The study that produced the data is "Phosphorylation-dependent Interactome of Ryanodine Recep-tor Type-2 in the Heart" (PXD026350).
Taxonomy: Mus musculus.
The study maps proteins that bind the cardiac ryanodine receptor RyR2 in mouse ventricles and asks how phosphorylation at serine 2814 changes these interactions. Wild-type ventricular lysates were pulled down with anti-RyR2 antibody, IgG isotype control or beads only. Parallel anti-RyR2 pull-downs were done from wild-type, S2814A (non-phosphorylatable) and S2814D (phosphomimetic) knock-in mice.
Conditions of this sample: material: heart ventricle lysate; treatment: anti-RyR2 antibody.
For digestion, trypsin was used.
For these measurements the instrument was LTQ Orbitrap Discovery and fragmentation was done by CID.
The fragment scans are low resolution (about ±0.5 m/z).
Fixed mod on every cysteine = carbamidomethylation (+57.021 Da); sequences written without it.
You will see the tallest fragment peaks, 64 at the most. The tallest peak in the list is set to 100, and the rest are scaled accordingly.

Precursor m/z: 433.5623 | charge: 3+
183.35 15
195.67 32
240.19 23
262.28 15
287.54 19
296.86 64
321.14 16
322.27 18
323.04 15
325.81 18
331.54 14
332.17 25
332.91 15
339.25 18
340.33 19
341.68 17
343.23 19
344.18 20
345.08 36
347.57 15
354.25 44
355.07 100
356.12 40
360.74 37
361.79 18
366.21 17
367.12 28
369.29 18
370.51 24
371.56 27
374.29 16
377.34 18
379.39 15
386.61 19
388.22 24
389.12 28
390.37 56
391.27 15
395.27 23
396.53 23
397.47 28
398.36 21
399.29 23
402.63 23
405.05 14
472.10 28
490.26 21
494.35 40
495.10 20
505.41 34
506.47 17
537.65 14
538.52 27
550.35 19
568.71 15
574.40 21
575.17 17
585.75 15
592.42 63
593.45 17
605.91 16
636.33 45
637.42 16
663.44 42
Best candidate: (-17.03)-QAEKPVASDSRK (0.99)
PTMs: cyclisation to pyroglutamate on the N-terminus
Molecular formula: C54H91N17O20
Calculated monoisotopic mass: 1297.6626 Da
Precursor error: +1.9 ppm
Share of listed intensity explained: 30%
Backbone bonds with an ion: 5 of 11
Source protein: Ryanodine receptor 2 (Ryr2, E9Q401)
Taxon: Mus musculus
Measured neutral mass: 1297.665 Da
Stretches of unproven order: Q1-E3, K4-V6, S10-K12
Fragment annotation:
183.35 15 ?
195.67 32 y3^2+
240.19 23 ?
262.28 15 ?
287.54 19 ?
296.86 64 y5^2+
321.14 16 ?
322.27 18 ?
323.04 15 ?
325.81 18 ?
331.54 14 ?
332.17 25 ?
332.91 15 ?
339.25 18 ?
340.33 19 ?
341.68 17 ?
343.23 19 ?
344.18 20 ?
345.08 36 ?
347.57 15 ?
354.25 44 b7^2+
355.07 100 ?
356.12 40 ?
360.74 37 ?
361.79 18 ?
366.21 17 ?
367.12 28 ?
369.29 18 ?
370.51 24 ?
371.56 27 ?
374.29 16 ?
377.34 18 ?
379.39 15 ?
386.61 19 ?
388.22 24 ?
389.12 28 ?
390.37 56 y3
391.27 15 y3 isotope
395.27 23 ?
396.53 23 ?
397.47 28 ?
398.36 21 ?
399.29 23 ?
402.63 23 ?
405.05 14 ?
472.10 28 ?
490.26 21 ?
494.35 40 y9^2+
495.10 20 ?
505.41 34 y4
506.47 17 ?
537.65 14 ?
538.52 27 ?
550.35 19 ?
568.71 15 ?
574.40 21 y5-H2O
575.17 17 ?
585.75 15 ?
592.42 63 y5
593.45 17 y5 isotope
605.91 16 ?
636.33 45 b6
637.42 16 b6 isotope
663.44 42 y6